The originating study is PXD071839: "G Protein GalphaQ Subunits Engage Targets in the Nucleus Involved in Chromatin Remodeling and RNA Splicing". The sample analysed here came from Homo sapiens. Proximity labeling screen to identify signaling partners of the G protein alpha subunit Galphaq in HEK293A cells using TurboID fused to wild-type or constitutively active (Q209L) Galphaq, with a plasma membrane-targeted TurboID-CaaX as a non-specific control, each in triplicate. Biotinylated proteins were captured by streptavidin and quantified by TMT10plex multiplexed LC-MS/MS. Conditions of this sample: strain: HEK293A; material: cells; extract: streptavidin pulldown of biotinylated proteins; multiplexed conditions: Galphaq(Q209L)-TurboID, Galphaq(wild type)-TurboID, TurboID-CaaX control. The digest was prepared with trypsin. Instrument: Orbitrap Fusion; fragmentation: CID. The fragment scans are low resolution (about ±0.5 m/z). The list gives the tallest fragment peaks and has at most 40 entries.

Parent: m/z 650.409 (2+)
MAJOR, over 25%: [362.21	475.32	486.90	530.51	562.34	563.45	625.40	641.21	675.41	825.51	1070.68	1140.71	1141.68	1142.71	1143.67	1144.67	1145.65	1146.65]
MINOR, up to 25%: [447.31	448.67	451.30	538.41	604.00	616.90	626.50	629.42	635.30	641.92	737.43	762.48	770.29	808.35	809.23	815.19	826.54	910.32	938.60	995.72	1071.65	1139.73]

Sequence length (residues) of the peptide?
It has 7 residues.

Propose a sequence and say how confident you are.
(tmtpro)-GISISSK(tmtpro) (prob. 98%)

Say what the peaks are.
* 362.21 = b1
* 447.31 = a2
* 451.30 = y1
* 475.32 = b2
* 538.41 = y2
* 562.34 = b3
* 625.40 = y3
* 626.50 = y3 M+1
* 641.21 = precursor-H2O^2
* 675.41 = b4
* 762.48 = b5
* 825.51 = y5
* 826.54 = y5 M+1
* 938.60 = y6

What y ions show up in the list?
y1, y2, y3, y5 and y6.

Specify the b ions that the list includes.
b1, b2, b3, b4 and b5.

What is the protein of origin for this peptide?
Spartin (SPART, Q8N0X7), residues 56 to 62 (not unique: other genes encoding it, 1).